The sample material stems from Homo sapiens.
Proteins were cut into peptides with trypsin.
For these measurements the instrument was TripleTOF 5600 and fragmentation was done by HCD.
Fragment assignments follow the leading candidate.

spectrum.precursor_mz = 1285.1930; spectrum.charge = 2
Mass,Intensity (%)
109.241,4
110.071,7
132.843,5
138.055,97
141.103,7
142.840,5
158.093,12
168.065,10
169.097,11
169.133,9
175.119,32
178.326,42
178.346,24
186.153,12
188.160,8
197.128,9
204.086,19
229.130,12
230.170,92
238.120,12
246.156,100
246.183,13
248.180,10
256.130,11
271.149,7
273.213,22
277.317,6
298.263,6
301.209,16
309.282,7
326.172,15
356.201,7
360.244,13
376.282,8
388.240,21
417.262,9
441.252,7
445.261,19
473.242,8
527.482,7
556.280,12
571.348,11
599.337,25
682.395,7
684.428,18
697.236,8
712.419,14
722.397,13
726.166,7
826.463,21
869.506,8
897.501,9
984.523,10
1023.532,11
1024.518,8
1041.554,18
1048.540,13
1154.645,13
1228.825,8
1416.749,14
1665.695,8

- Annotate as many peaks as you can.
  175.119: y1 +R, 246.156: y2 +A, 301.209: b1 +[TMT6plex]-A, 388.240: b2 +S, 445.261: b3 +G, 599.337: b5 +PG, 712.419: b6 +L, 826.463: b7 +N, 897.501: b8 +A, 984.523: b9 +S, 1041.554: b10 +G, 1154.645: b11 +I, 158.093: y1-NH3, 229.130: y2-NH3, 1024.518: b10-NH3, 273.213: a1, 360.244: a2, 417.262: a3, 684.428: a6, 869.506: a8, 238.120: int(PAS-H2O), 256.130: int(PAS), 326.172: int(PVE), 473.242: int(PVEF), 230.170: whole tag

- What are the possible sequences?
  * [TMT6plex]-ASGPGLNASGIPASLPVEFTIDAR - 0.99

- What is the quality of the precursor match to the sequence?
  The m/z should be 1285.1948 in theory, so the error is -1.4 ppm.

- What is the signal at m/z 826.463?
  That peak, m/z 826.463, is b7: the first 7 residues (ASGPGLN), charge 1+.